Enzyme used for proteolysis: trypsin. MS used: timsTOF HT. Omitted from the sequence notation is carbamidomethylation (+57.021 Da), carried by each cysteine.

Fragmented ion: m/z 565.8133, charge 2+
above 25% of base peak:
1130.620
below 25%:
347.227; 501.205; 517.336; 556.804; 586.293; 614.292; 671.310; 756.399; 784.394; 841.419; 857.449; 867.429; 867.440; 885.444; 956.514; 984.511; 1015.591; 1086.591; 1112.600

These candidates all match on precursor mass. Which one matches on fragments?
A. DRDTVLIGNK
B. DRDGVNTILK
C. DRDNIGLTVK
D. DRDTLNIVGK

C

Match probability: 0.99
Peaks accounted for:
347.23: y3
501.21: b4
517.34: y5
556.80: precursor-H2O 2+
586.29: a5
614.29: b5
671.31: b6
756.40: a7
784.39: b7
857.45: a8
867.43: b8-H2O
885.44: b8
956.51: a9
984.51: b9
1015.59: y9
1130.62: precursor